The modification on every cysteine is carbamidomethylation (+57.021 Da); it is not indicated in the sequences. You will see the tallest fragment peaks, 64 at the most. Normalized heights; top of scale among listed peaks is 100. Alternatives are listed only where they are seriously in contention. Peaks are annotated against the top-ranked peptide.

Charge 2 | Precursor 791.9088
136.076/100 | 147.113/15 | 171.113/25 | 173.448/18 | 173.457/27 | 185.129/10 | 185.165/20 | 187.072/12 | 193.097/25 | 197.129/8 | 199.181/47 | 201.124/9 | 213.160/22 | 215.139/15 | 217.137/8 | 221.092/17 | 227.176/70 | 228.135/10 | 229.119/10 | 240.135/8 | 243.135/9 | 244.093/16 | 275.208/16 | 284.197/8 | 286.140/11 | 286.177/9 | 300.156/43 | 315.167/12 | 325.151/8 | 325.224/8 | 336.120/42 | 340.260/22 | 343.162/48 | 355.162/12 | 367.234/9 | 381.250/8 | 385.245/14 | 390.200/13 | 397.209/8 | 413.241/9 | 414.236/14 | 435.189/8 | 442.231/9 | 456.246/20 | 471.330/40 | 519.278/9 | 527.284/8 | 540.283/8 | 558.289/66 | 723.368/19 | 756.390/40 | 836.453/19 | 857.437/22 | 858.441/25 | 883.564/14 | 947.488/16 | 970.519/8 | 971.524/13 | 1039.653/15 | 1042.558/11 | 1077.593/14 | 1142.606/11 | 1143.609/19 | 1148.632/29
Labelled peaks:
ion	m/z
imm Y	136.076
y1	147.113
y2	275.208
int VAL	284.197
b3	336.120
b4	435.189
y4	519.278
y6	723.368
y7	836.453
y8-NH3	947.488
y9	1077.593
y10	1148.632
Peptide matches:
  DGYVALQLGFDEKK [very strong, 99%]
Molecular formula: C72H111N17O23; Monoisotopic mass: 1581.8039 Da; Precursor error: -0.5 ppm; Bond coverage: 8 of 13; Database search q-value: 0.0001; Taxon: Fusobacterium nucleatum
Probably mixed in: LILVTAITPTPAGEGK, charge 2, m/z 790.97; its peaks: b2 227.176, b3 340.260, y4 390.200, y6 558.289, y8 756.390, y9 857.437, y10 970.519, y12 1142.606

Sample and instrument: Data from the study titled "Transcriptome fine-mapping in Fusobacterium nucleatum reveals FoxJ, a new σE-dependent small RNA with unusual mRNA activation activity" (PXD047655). Biological source: Fusobacterium nucleatum subsp. nucleatum ATCC 23726. Sample conditions: strain: ATCC 23726; material: cells; genome: NZ_CP028109.1. The protein sample was treated with trypsin for digestion. Setup: Orbitrap Fusion, HCD.